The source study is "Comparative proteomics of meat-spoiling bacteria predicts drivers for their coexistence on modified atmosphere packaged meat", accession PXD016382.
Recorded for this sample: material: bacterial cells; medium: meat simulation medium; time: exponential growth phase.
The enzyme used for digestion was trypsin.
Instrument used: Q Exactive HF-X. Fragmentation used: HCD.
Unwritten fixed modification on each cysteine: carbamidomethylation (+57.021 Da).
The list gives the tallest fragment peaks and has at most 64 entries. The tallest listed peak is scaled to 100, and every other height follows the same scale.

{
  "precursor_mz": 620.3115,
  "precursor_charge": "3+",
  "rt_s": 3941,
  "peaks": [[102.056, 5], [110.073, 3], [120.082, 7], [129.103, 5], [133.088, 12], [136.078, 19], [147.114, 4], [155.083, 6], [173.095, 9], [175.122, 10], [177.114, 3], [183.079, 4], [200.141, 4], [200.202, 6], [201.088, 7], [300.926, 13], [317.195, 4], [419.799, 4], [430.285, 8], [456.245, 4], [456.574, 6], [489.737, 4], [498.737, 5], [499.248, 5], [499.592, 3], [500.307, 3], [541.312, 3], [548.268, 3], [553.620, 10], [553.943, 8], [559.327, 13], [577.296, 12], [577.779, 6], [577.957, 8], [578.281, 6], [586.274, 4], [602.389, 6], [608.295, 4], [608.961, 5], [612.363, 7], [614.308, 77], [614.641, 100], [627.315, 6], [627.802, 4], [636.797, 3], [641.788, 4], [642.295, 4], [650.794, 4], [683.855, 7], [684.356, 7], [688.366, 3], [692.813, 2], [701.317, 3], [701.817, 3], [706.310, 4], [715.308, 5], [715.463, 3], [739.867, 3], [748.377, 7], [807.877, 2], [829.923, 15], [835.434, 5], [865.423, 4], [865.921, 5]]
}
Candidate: unassigned
Precursor neutral mass: 1857.913 Da